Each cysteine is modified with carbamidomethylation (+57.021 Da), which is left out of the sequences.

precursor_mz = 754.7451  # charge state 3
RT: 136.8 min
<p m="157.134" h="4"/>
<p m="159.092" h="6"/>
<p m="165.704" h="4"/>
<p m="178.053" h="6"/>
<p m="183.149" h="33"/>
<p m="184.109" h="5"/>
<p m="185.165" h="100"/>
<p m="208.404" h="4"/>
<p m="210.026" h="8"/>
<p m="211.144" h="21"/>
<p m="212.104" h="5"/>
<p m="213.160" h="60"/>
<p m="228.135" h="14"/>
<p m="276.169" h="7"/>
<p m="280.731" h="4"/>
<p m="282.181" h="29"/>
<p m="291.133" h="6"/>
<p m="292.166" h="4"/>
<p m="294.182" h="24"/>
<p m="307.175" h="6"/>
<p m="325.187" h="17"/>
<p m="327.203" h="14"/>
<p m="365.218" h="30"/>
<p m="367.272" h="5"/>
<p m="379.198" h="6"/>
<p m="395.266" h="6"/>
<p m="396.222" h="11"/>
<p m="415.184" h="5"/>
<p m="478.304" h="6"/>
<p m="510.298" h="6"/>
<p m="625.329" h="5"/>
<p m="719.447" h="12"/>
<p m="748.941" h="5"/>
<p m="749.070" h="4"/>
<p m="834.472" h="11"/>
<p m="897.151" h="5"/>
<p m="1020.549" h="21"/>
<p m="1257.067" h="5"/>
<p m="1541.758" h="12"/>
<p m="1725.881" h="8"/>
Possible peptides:
1. VLNPIAIDDYKWDQLIAFK: 99%
PTMs: none | Calculated monoisotopic mass: 2261.2096 Da | Error: +1.7 ppm | Matched intensity: 86% | Backbone bonds with an ion: 10 of 18 | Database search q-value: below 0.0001 | From protein: Uncharacterized protein (LtaPh_0301400, A0A640KCN9) | Location: 276-294 | Organism: Leishmania tarentolae | Measured neutral mass: 2261.213 Da
Matched peaks: a2+ = 185.165; b2+ = 213.160; int(PI-CO) = 183.149; y3+ = 365.218; int(PIA) = 282.181; y2+ = 294.182; int(PI) = 211.144; y8+ = 1020.549; int(LNP) = 325.187; int(LN) = 228.135; b3+ = 327.203; y12+ = 1541.758; y6+ = 719.447; y7+ = 834.472; int(NPIA) = 396.222; y14+ = 1725.881; y2-H2O+ = 276.169; imm. W = 159.092; y4+ = 478.304; int(PIAI) = 395.266; int(AIDD) = 415.184; int(NP-CO) = 184.109; int(NP) = 212.104; int(YK) = 292.166; precursor-NH3+++ = 749.070

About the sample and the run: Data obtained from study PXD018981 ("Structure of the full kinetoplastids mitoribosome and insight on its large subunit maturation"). Species in the dataset: Leishmania tarentolae and Trypanosoma cruzi cruzi. Digestion protease: trypsin. For these measurements the instrument was Q Exactive.